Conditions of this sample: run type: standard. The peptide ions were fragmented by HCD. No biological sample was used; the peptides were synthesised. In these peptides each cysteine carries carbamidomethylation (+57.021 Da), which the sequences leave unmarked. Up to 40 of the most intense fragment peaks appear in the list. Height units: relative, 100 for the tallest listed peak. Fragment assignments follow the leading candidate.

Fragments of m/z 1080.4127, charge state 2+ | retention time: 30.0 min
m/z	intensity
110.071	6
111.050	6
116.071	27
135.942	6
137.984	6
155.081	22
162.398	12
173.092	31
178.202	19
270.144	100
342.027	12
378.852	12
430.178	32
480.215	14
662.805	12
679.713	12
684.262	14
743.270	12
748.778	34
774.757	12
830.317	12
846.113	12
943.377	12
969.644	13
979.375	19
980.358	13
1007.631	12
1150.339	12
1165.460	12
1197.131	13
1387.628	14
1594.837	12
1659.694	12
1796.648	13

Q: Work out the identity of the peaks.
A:
mz,ion
116.071,y1 +P
173.092,y2 +G
270.144,y3 +P
430.178,y4 +C
480.215,b4
979.375,b8
1165.460,b9 +W
684.262,b11++ +SD
748.778,b12++ +E
830.317,b13++ +Y
155.081,y2-H2O
110.071,immonium H

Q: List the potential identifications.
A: DHVQHCSDWSDEYACPGP
Estimated confidence: 0.99

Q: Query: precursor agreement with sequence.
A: A theoretical m/z of 1080.4127 puts the error at 0.0 ppm.

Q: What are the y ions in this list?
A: y1, y2, y3 and y4.

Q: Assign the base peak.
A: m/z 270.144 is due to y3, that is, the last 3 residues (PGP), charge 1+.

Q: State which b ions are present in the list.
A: b4, b8, b9, b11, b12 and b13.